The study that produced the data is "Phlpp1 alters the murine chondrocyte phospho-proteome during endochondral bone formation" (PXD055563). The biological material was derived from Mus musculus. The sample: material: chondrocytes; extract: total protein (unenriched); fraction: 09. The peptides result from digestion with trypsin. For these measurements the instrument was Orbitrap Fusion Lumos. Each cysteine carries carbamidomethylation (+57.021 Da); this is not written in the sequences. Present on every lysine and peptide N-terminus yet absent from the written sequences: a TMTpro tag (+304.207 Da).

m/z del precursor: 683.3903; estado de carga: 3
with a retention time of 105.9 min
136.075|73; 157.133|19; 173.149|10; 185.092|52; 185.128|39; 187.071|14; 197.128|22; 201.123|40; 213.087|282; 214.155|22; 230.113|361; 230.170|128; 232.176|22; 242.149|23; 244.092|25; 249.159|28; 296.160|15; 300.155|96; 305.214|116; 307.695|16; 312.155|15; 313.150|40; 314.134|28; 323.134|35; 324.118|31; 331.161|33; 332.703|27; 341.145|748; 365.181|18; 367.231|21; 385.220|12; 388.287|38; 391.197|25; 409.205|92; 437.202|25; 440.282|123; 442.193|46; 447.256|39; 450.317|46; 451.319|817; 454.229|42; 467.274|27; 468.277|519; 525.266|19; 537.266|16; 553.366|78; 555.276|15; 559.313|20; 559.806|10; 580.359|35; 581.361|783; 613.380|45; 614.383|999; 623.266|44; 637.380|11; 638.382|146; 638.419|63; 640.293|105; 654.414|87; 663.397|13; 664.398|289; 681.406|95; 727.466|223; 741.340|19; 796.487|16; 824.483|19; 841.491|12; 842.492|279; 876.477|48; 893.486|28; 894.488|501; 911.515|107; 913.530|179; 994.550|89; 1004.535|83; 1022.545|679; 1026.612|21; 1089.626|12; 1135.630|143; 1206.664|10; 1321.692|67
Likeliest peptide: YITPDQLADLYK - confident, 99%
PTMs: only the fixed ones | Precursor mass error: +0.2 ppm | Explained intensity: 81% | Bonds covered: 9 of 11 | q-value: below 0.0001 | Source protein: Alpha-enolase (Eno1, P17182) | Protein positions: 270-281 | Taxon: Mus musculus | Residues the ladder does not order: T3-D5
Explained peaks: 136.075: Y immonium, 157.133: int. LA-CO, 185.092: int. PD-CO, 185.128: int. LA, 187.071: int. AD, 213.087: int. PD, 214.155: int. QL-CO, 242.149: int. QL, 244.092: int. DQ, 300.155: int. LAD, 305.214: whole tag, 307.695: y2++, 314.134: int. TPD, 341.145: int. PDQ, 440.282: a1, 442.193: int. TPDQ, 451.319: y1, 454.229: int. PDQL, 468.277: b1, 525.266: int. PDQLA, 553.366: a2, 581.361: b2, 614.383: y2, 640.293: int. PDQLAD, 654.414: a3, 664.398: b3-H2O, 727.466: y3, 824.483: y4-H2O, 842.492: y4, 876.477: b5-H2O, 894.488: b5, 913.530: y5, 994.550: a6, 1004.535: b6-H2O, 1022.545: b6, 1026.612: y6, 1135.630: b7, 1206.664: b8, 1321.692: b9